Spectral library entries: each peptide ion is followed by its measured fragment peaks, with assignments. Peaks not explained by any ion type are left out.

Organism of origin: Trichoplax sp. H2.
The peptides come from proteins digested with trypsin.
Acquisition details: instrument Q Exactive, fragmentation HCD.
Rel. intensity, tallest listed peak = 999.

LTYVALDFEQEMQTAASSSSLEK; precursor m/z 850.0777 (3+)
120.08	634	Imm-F
129.10	180	y1-H2O
130.09	110	y1-NH3
136.08	999	Imm-Y
147.11	106	y1
187.14	114	a2
197.13	97	b2-H2O
215.14	147	b2
258.11	104	internal EQ
360.19	513	b3-H2O
476.27	72	y4
548.31	123	b5
650.33	132	y6
661.39	168	b6
737.37	370	y7
808.41	549	y8
879.44	431	y9
980.49	315	y10
1108.53	89	y11
Certainty: confident

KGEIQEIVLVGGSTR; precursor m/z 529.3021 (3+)
158.09	43	y1-NH3
169.10	170	b2-NH3
175.12	187	y1
300.15	38	internal GEI
399.72	41	b7++
420.22	227	y4
460.22	39	y5-NH3
477.24	999	y5
576.31	473	y6
685.35	314	b6
689.39	301	y7
788.46	109	y8
798.44	289	b7
897.50	370	b8
1010.59	175	b9
Certainty: confident